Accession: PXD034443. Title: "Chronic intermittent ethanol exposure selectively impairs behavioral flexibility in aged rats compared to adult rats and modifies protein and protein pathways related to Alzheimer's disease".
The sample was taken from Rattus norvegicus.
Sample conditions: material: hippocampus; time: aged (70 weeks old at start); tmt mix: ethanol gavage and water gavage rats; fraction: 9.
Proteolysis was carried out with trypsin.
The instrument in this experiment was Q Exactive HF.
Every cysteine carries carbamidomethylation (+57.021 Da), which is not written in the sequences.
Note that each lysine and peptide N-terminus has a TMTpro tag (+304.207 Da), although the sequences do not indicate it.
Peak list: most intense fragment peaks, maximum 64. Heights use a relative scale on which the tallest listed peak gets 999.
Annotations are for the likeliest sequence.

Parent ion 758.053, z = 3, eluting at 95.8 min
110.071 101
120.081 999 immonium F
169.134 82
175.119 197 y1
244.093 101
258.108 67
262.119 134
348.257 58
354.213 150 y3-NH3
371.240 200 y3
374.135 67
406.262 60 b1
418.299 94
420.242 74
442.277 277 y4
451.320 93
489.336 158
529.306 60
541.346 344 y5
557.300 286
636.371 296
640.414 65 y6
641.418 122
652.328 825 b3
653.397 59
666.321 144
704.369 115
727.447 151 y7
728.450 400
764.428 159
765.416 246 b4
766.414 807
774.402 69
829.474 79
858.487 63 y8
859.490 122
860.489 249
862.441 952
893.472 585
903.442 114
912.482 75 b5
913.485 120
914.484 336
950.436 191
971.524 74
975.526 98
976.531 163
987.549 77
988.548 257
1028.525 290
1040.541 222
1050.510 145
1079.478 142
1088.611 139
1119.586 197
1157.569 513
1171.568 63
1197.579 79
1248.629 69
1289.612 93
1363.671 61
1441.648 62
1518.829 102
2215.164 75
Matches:
1) TMDIFNEMQMSVVAPVR: 98%
Mods: only the fixed ones; Elemental formula: C92[13C]7H163N23[15N]2O29S3; Intensity explained: 28%; Source protein: Reticulon-4 (Rtn4, Q9JK11); Location: 347-363; Species: Rattus norvegicus; Residues the ladder does not order: M2-D3, N6-Q9, P15-V16